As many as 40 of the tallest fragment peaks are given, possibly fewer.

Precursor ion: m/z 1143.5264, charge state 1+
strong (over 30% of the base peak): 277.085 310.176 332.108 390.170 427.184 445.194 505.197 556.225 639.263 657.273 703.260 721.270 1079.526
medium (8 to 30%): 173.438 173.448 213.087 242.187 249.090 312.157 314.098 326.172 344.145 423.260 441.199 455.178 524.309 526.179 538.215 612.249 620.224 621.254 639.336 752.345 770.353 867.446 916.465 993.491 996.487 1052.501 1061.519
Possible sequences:
* M[Oxidation]ELDDTLKY 0.99
Modified residues: oxidation on M1
Error: +2.3 ppm
Bond coverage: 7 of 8
Precursor neutral mass: 1142.519 Da
Residues whose order the peaks leave open: K8-Y9
Labelled peaks: 213.087 b2-CH4SO, 249.090 a2, 277.085 b2, 310.176 y2, 314.098 DDT-H2O internal, 326.172 b3-CH4SO, 332.108 DDT internal, 344.145 LDD internal, 390.170 b3, 423.260 y3, 441.199 b4-CH4SO, 445.194 LDDT internal, 505.197 b4, 524.309 y4, 556.225 b5-CH4SO, 620.224 b5, 639.336 y5, 657.273 b6-CH4SO, 703.260 b6-H2O, 721.270 b6, 770.353 b7-CH4SO, 867.446 y7, 996.487 y8, 1079.526 precursor-CH4SO

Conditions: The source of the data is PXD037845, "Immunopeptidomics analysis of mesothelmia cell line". The analysed material came from Homo sapiens. Peptides analyzed as is, no protease digest. The instrument used was Orbitrap Fusion.